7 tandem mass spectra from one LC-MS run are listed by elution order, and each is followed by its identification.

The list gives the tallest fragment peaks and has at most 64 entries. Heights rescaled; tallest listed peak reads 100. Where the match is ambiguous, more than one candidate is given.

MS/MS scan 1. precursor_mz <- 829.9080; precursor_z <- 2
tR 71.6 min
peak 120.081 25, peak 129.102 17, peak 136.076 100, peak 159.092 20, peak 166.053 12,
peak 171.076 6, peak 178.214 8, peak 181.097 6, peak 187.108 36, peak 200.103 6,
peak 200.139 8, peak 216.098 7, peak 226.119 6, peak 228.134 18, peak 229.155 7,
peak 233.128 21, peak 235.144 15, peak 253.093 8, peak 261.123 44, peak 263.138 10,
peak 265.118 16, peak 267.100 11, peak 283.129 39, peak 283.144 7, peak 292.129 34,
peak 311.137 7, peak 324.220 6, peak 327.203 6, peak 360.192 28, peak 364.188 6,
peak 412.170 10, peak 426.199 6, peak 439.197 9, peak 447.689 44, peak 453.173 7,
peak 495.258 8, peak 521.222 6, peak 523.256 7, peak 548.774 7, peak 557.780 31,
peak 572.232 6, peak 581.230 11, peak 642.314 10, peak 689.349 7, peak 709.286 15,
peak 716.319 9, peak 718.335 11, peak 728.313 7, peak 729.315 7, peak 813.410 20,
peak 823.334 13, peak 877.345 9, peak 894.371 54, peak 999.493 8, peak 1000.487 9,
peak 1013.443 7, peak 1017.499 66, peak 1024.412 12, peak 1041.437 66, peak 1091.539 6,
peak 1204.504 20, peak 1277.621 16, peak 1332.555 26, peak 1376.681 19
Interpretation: SGTETNKIWPYVYT, probability 0.90
Precursor mass error: +1.6 ppm; Explained intensity: 38%; Protein: Adenylate kinase 4, mitochondrial (AK4, P27144); Residues: 195-208
Peak annotations:
peak 120.081 25 ?, peak 129.102 17 ?, peak 136.076 100 immonium Y, peak 159.092 20 immonium W, peak 166.053 12 ?,
peak 171.076 6 ?, peak 178.214 8 ?, peak 181.097 6 ?, peak 187.108 36 ?, peak 200.103 6 ?,
peak 200.139 8 ?, peak 216.098 7 ?, peak 226.119 6 ?, peak 228.134 18 ?, peak 229.155 7 ?,
peak 233.128 21 ?, peak 235.144 15 ?, peak 253.093 8 ?, peak 261.123 44 ?, peak 263.138 10 ?,
peak 265.118 16 y2-H2O, peak 267.100 11 ?, peak 283.129 39 y2, peak 283.144 7 ?, peak 292.129 34 ?,
peak 311.137 7 ?, peak 324.220 6 ?, peak 327.203 6 ?, peak 360.192 28 int PYV, peak 364.188 6 y3-H2O,
peak 412.170 10 ?, peak 426.199 6 int YVY, peak 439.197 9 ?, peak 447.689 44 ?, peak 453.173 7 ?,
peak 495.258 8 ?, peak 521.222 6 ?, peak 523.256 7 int PYVY, peak 548.774 7 b10-H2O^2+, peak 557.780 31 b10^2+,
peak 572.232 6 b6-H2O, peak 581.230 11 ?, peak 642.314 10 y5, peak 689.349 7 ?, peak 709.286 15 ?,
peak 716.319 9 ?, peak 718.335 11 b7, peak 728.313 7 ?, peak 729.315 7 ?, peak 813.410 20 b8-H2O,
peak 823.334 13 ?, peak 877.345 9 ?, peak 894.371 54 ?, peak 999.493 8 b9-H2O, peak 1000.487 9 ?,
peak 1013.443 7 ?, peak 1017.499 66 b9, peak 1024.412 12 ?, peak 1041.437 66 ?, peak 1091.539 6 ?,
peak 1204.504 20 ?, peak 1277.621 16 b11, peak 1332.555 26 ?, peak 1376.681 19 b12

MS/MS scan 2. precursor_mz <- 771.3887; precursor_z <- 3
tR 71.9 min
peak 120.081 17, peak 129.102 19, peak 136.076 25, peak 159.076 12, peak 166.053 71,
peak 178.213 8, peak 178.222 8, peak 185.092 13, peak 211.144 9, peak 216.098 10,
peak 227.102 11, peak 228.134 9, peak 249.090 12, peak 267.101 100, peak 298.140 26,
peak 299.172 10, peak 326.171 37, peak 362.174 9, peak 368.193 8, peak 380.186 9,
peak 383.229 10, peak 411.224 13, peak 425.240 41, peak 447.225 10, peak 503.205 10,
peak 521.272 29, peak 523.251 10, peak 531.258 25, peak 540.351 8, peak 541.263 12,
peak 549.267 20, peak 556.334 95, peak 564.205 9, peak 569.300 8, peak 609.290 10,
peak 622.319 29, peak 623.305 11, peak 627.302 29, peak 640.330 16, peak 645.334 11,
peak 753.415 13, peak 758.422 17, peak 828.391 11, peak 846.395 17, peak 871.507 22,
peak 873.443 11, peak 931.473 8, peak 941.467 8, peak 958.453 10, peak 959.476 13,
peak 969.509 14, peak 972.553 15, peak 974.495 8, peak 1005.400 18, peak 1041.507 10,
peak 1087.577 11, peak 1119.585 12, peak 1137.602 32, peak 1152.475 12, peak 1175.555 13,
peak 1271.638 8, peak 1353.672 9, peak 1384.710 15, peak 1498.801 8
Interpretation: TGLGGYPEAITDPAYKGQILTM[+15.9949], probability 0.90
Precursor mass error: +1.6 ppm; Explained intensity: 50%; Protein: Carbamoyl-phosphate synthase [ammonia], mitochondrial (CPS1, P31327); Residues: 75-96
Peak annotations:
peak 120.081 17 ?, peak 129.102 19 ?, peak 136.076 25 immonium Y, peak 159.076 12 b2, peak 166.053 71 y1,
peak 178.213 8 ?, peak 178.222 8 ?, peak 185.092 13 ?, peak 211.144 9 ?, peak 216.098 10 ?,
peak 227.102 11 ?, peak 228.134 9 int GLG, peak 249.090 12 y2-H2O, peak 267.101 100 y2, peak 298.140 26 int PEA,
peak 299.172 10 int GQI, peak 326.171 37 ?, peak 362.174 9 y3-H2O, peak 368.193 8 b5-H2O, peak 380.186 9 y3,
peak 383.229 10 ?, peak 411.224 13 int PEAI, peak 425.240 41 ?, peak 447.225 10 ?, peak 503.205 10 ?,
peak 521.272 29 a6, peak 523.251 10 ?, peak 531.258 25 b6-H2O, peak 540.351 8 ?, peak 541.263 12 ?,
peak 549.267 20 b6, peak 556.334 95 ?, peak 564.205 9 ?, peak 569.300 8 y10^2+, peak 609.290 10 ?,
peak 622.319 29 ?, peak 623.305 11 ?, peak 627.302 29 int PEAITD, peak 640.330 16 ?, peak 645.334 11 int PAYKGQ,
peak 753.415 13 ?, peak 758.422 17 ?, peak 828.391 11 b9-H2O, peak 846.395 17 b9, peak 871.507 22 ?,
peak 873.443 11 y16-H2O^2+, peak 931.473 8 ?, peak 941.467 8 b10-H2O, peak 958.453 10 ?, peak 959.476 13 b10,
peak 969.509 14 y8, peak 972.553 15 ?, peak 974.495 8 ?, peak 1005.400 18 ?, peak 1041.507 10 ?,
peak 1087.577 11 ?, peak 1119.585 12 y10-H2O, peak 1137.602 32 y10, peak 1152.475 12 ?, peak 1175.555 13 b12,
peak 1271.638 8 ?, peak 1353.672 9 y12, peak 1384.710 15 ?, peak 1498.801 8 ?

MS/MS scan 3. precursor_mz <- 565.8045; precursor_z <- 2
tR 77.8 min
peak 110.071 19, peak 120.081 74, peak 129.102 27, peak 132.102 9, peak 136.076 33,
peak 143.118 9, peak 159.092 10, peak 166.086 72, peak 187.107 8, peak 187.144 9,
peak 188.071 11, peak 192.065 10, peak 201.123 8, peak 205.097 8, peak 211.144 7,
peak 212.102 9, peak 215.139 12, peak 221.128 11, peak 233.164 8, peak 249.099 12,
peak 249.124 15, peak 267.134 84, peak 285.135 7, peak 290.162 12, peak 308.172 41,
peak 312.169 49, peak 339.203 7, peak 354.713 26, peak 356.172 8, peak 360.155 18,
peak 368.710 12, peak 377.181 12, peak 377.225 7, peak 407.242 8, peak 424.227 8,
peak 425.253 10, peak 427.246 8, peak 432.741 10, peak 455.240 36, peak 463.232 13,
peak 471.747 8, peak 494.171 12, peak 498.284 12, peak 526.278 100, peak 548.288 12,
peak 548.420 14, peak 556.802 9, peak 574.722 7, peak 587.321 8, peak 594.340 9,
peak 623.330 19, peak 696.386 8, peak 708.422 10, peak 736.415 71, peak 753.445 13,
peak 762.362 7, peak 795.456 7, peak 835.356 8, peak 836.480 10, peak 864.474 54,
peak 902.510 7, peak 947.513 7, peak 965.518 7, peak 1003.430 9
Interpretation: GIHFAPLQTF, probability 0.99
Precursor mass error: +2.1 ppm; Explained intensity: 68%; Protein: Short/branched chain specific acyl-CoA dehydrogenase, mitochondrial (ACADSB, P45954); Residues: 48-57
Peak annotations:
peak 110.071 19 immonium H, peak 120.081 74 immonium F, peak 129.102 27 ?, peak 132.102 9 ?, peak 136.076 33 ?,
peak 143.118 9 a2, peak 159.092 10 ?, peak 166.086 72 y1, peak 187.107 8 ?, peak 187.144 9 ?,
peak 188.071 11 ?, peak 192.065 10 ?, peak 201.123 8 ?, peak 205.097 8 ?, peak 211.144 7 int PL,
peak 212.102 9 ?, peak 215.139 12 ?, peak 221.128 11 ?, peak 233.164 8 ?, peak 249.099 12 ?,
peak 249.124 15 y2-H2O, peak 267.134 84 y2, peak 285.135 7 int HF, peak 290.162 12 b3-H2O, peak 308.172 41 b3,
peak 312.169 49 b6^2+, peak 339.203 7 int PLQ, peak 354.713 26 ?, peak 356.172 8 int HFA, peak 360.155 18 ?,
peak 368.710 12 b7^2+, peak 377.181 12 y3-H2O, peak 377.225 7 ?, peak 407.242 8 ?, peak 424.227 8 b8-NH3^2+,
peak 425.253 10 ?, peak 427.246 8 a4, peak 432.741 10 b8^2+, peak 455.240 36 b4, peak 463.232 13 ?,
peak 471.747 8 y8-H2O^2+, peak 494.171 12 ?, peak 498.284 12 a5, peak 526.278 100 b5, peak 548.288 12 ?,
peak 548.420 14 ?, peak 556.802 9 parent-H2O^2+, peak 574.722 7 ?, peak 587.321 8 y5-H2O, peak 594.340 9 ?,
peak 623.330 19 b6, peak 696.386 8 ?, peak 708.422 10 a7, peak 736.415 71 b7, peak 753.445 13 ?,
peak 762.362 7 ?, peak 795.456 7 ?, peak 835.356 8 ?, peak 836.480 10 a8, peak 864.474 54 b8,
peak 902.510 7 ?, peak 947.513 7 b9-H2O, peak 965.518 7 b9, peak 1003.430 9 ?

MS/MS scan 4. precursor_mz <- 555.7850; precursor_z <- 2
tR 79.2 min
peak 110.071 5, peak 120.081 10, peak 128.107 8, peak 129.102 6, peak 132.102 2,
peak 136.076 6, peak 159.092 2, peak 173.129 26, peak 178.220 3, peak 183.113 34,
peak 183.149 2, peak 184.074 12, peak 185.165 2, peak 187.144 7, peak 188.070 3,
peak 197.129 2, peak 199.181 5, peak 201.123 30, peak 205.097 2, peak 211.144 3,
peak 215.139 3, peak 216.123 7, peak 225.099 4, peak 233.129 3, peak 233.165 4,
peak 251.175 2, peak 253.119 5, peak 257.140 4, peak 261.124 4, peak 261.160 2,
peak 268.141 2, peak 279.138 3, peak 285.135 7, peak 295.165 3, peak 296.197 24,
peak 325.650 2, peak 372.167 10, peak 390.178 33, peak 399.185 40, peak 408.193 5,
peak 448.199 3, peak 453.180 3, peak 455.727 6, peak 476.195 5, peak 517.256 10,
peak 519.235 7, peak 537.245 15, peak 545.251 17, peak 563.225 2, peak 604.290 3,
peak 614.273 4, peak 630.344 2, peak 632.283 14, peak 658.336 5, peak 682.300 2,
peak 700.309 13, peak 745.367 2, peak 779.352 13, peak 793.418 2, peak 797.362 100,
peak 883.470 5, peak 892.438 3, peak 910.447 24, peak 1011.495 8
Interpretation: VTLPYFHSF, probability 0.99
Precursor mass error: +0.8 ppm; Explained intensity: 81%; Protein: Unconventional myosin-X (MYO10, Q9HD67); Residues: 1173-1181
Peak annotations:
peak 110.071 5 immonium H, peak 120.081 10 immonium F, peak 128.107 8 ?, peak 129.102 6 ?, peak 132.102 2 ?,
peak 136.076 6 immonium Y, peak 159.092 2 ?, peak 173.129 26 a2, peak 178.220 3 ?, peak 183.113 34 b2-H2O,
peak 183.149 2 int LP-CO, peak 184.074 12 ?, peak 185.165 2 ?, peak 187.144 7 int TL-CO, peak 188.070 3 ?,
peak 197.129 2 int TL-H2O, peak 199.181 5 ?, peak 201.123 30 b2, peak 205.097 2 ?, peak 211.144 3 int LP,
peak 215.139 3 int TL, peak 216.123 7 ?, peak 225.099 4 int HS, peak 233.129 3 int PY-CO, peak 233.165 4 ?,
peak 251.175 2 ?, peak 253.119 5 y2, peak 257.140 4 int FH-CO, peak 261.124 4 int PY, peak 261.160 2 ?,
peak 268.141 2 ?, peak 279.138 3 ?, peak 285.135 7 int FH, peak 295.165 3 ?, peak 296.197 24 b3-H2O,
peak 325.650 2 ?, peak 372.167 10 y3-H2O, peak 390.178 33 y3, peak 399.185 40 y6^2+, peak 408.193 5 int PYF,
peak 448.199 3 int YFH, peak 453.180 3 ?, peak 455.727 6 y7^2+, peak 476.195 5 ?, peak 517.256 10 ?,
peak 519.235 7 y4-H2O, peak 537.245 15 y4, peak 545.251 17 int PYFH, peak 563.225 2 ?, peak 604.290 3 ?,
peak 614.273 4 ?, peak 630.344 2 ?, peak 632.283 14 int PYFHS, peak 658.336 5 ?, peak 682.300 2 y5-H2O,
peak 700.309 13 y5, peak 745.367 2 ?, peak 779.352 13 y6-H2O, peak 793.418 2 ?, peak 797.362 100 y6,
peak 883.470 5 ?, peak 892.438 3 y7-H2O, peak 910.447 24 y7, peak 1011.495 8 y8

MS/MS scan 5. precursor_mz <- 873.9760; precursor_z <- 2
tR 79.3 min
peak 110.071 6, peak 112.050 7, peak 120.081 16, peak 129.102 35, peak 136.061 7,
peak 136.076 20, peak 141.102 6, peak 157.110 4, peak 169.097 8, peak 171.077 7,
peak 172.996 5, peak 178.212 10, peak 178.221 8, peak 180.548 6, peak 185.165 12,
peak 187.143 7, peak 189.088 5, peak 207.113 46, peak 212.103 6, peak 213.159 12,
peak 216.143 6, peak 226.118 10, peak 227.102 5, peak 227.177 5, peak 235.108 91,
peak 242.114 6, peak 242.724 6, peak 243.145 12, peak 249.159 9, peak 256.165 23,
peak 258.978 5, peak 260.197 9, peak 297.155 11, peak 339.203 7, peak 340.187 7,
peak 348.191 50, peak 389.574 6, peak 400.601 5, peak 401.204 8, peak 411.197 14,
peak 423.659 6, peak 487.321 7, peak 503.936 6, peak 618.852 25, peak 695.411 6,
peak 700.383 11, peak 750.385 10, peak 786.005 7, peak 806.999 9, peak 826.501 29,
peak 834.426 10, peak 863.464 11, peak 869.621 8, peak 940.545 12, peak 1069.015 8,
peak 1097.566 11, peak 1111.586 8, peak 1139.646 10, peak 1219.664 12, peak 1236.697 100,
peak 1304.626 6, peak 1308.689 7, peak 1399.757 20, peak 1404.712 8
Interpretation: SFIYPAQNPELLNKL, probability 0.99
Precursor mass error: +1.3 ppm; Explained intensity: 61%; Protein: NAD(P) transhydrogenase, mitochondrial (NNT, Q13423); Residues: 153-167
Peak annotations:
peak 110.071 6 ?, peak 112.050 7 ?, peak 120.081 16 immonium F, peak 129.102 35 ?, peak 136.061 7 ?,
peak 136.076 20 immonium Y, peak 141.102 6 int PA-CO, peak 157.110 4 ?, peak 169.097 8 int PA, peak 171.077 7 ?,
peak 172.996 5 ?, peak 178.212 10 ?, peak 178.221 8 ?, peak 180.548 6 ?, peak 185.165 12 ?,
peak 187.143 7 ?, peak 189.088 5 ?, peak 207.113 46 a2, peak 212.103 6 int NP, peak 213.159 12 ?,
peak 216.143 6 ?, peak 226.118 10 ?, peak 227.102 5 int PE, peak 227.177 5 int LL, peak 235.108 91 b2,
peak 242.114 6 ?, peak 242.724 6 ?, peak 243.145 12 int NK, peak 249.159 9 ?, peak 256.165 23 ?,
peak 258.978 5 ?, peak 260.197 9 y2, peak 297.155 11 int PAQ, peak 339.203 7 ?, peak 340.187 7 int PEL,
peak 348.191 50 b3, peak 389.574 6 ?, peak 400.601 5 ?, peak 401.204 8 ?, peak 411.197 14 int PAQN,
peak 423.659 6 ?, peak 487.321 7 y4, peak 503.936 6 ?, peak 618.852 25 y11^2+, peak 695.411 6 int PELLNK,
peak 700.383 11 y12^2+, peak 750.385 10 ?, peak 786.005 7 ?, peak 806.999 9 ?, peak 826.501 29 y7,
peak 834.426 10 ?, peak 863.464 11 ?, peak 869.621 8 ?, peak 940.545 12 y8, peak 1069.015 8 ?,
peak 1097.566 11 ?, peak 1111.586 8 ?, peak 1139.646 10 y10, peak 1219.664 12 y11-NH3, peak 1236.697 100 y11,
peak 1304.626 6 ?, peak 1308.689 7 ?, peak 1399.757 20 y12, peak 1404.712 8 ?

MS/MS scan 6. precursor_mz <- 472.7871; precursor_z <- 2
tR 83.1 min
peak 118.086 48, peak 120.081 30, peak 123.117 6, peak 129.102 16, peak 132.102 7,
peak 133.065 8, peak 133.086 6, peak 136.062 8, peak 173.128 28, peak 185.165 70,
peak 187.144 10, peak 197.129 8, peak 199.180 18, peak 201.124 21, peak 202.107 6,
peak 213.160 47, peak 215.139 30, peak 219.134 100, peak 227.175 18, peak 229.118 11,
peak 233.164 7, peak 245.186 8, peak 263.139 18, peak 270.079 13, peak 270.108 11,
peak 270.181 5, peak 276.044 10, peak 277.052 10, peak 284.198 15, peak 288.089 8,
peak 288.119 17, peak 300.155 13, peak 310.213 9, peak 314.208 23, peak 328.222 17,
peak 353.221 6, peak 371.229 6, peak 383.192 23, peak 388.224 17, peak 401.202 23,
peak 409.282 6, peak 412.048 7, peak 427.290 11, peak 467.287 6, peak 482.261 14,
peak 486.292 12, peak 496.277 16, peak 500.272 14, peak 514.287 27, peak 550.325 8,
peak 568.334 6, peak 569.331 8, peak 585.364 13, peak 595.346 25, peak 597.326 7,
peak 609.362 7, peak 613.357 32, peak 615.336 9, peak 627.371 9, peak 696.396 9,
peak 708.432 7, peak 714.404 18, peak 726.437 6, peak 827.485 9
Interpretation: VLGETLLTV, probability 0.98
Precursor mass error: +0.7 ppm; Explained intensity: 61%; Protein: Transmembrane protein 132E (TMEM132E, Q6IEE7); Residues: 668-676
Peak annotations:
peak 118.086 48 y1, peak 120.081 30 ?, peak 123.117 6 ?, peak 129.102 16 ?, peak 132.102 7 ?,
peak 133.065 8 ?, peak 133.086 6 ?, peak 136.062 8 ?, peak 173.128 28 ?, peak 185.165 70 a2,
peak 187.144 10 int TL-CO, peak 197.129 8 int TL-H2O, peak 199.180 18 int LL-CO, peak 201.124 21 y2-H2O, peak 202.107 6 ?,
peak 213.160 47 b2, peak 215.139 30 int TL, peak 219.134 100 y2, peak 227.175 18 int LL, peak 229.118 11 ?,
peak 233.164 7 ?, peak 245.186 8 ?, peak 263.139 18 ?, peak 270.079 13 ?, peak 270.108 11 int GET-H2O,
peak 270.181 5 b3, peak 276.044 10 ?, peak 277.052 10 ?, peak 284.198 15 ?, peak 288.089 8 ?,
peak 288.119 17 int GET, peak 300.155 13 int LGE, peak 310.213 9 int TLL-H2O, peak 314.208 23 y3-H2O, peak 328.222 17 int TLL,
peak 353.221 6 ?, peak 371.229 6 ?, peak 383.192 23 ?, peak 388.224 17 ?, peak 401.202 23 int LGET,
peak 409.282 6 ?, peak 412.048 7 ?, peak 427.290 11 y4-H2O, peak 467.287 6 ?, peak 482.261 14 b5-H2O,
peak 486.292 12 ?, peak 496.277 16 ?, peak 500.272 14 b5, peak 514.287 27 ?, peak 550.325 8 ?,
peak 568.334 6 ?, peak 569.331 8 ?, peak 585.364 13 a6, peak 595.346 25 b6-H2O, peak 597.326 7 ?,
peak 609.362 7 ?, peak 613.357 32 b6, peak 615.336 9 ?, peak 627.371 9 ?, peak 696.396 9 ?,
peak 708.432 7 b7-H2O, peak 714.404 18 y7-H2O, peak 726.437 6 b7, peak 827.485 9 b8

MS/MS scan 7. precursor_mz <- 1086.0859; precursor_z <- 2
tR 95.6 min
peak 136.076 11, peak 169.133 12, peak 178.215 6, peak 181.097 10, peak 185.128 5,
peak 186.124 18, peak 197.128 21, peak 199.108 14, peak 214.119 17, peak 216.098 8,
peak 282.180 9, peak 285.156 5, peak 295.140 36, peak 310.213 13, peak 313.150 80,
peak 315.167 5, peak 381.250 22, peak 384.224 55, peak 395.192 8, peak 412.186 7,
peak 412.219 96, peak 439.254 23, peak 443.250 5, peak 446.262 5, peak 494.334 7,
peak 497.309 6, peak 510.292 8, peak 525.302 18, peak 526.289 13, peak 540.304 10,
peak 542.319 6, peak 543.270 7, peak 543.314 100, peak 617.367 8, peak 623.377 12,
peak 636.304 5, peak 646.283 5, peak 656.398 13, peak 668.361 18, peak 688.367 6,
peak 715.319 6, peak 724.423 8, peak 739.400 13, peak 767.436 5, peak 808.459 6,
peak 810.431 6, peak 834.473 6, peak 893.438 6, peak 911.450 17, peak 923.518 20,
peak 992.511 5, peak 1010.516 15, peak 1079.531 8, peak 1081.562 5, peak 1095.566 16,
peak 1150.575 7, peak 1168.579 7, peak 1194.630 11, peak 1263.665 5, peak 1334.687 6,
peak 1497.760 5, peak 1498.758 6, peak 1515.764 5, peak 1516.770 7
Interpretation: ALPVIETQAGDVSAYIPTNVI, probability 0.99
Precursor mass error: +2.3 ppm; Explained intensity: 64%; Protein: ATP synthase F(1) complex subunit alpha, mitochondrial (ATP5F1A, P25705); Residues: 366-386
Peak annotations:
peak 136.076 11 immonium Y, peak 169.133 12 ?, peak 178.215 6 ?, peak 181.097 10 ?, peak 185.128 5 b2,
peak 186.124 18 ?, peak 197.128 21 ?, peak 199.108 14 ?, peak 214.119 17 ?, peak 216.098 8 ?,
peak 282.180 9 b3, peak 285.156 5 ?, peak 295.140 36 int PTN-H2O, peak 310.213 13 int LPV, peak 313.150 80 int PTN,
peak 315.167 5 int TNV, peak 381.250 22 b4, peak 384.224 55 ?, peak 395.192 8 ?, peak 412.186 7 ?,
peak 412.219 96 int PTNV, peak 439.254 23 int PVIE, peak 443.250 5 int VIET, peak 446.262 5 y4, peak 494.334 7 b5,
peak 497.309 6 ?, peak 510.292 8 ?, peak 525.302 18 y5-H2O, peak 526.289 13 y5-NH3, peak 540.304 10 int PVIET,
peak 542.319 6 ?, peak 543.270 7 ?, peak 543.314 100 y5, peak 617.367 8 ?, peak 623.377 12 b6,
peak 636.304 5 ?, peak 646.283 5 ?, peak 656.398 13 y6, peak 668.361 18 int PVIETQ, peak 688.367 6 ?,
peak 715.319 6 ?, peak 724.423 8 b7, peak 739.400 13 ?, peak 767.436 5 ?, peak 808.459 6 ?,
peak 810.431 6 ?, peak 834.473 6 b8-H2O, peak 893.438 6 ?, peak 911.450 17 ?, peak 923.518 20 b9,
peak 992.511 5 ?, peak 1010.516 15 ?, peak 1079.531 8 ?, peak 1081.562 5 ?, peak 1095.566 16 b11,
peak 1150.575 7 ?, peak 1168.579 7 ?, peak 1194.630 11 b12, peak 1263.665 5 b13-H2O, peak 1334.687 6 b14-H2O,
peak 1497.760 5 b15-H2O, peak 1498.758 6 b15-H2O iso1, peak 1515.764 5 b15, peak 1516.770 7 b15 iso1

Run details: Source organism: Homo sapiens. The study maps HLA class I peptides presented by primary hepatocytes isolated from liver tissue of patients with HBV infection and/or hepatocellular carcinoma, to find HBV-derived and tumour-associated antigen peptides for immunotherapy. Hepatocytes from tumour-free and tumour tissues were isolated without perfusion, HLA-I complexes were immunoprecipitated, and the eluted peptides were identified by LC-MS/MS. Sample preparation did not include digestion with a protease. How were the spectra acquired? On Orbitrap Fusion Lumos, using HCD.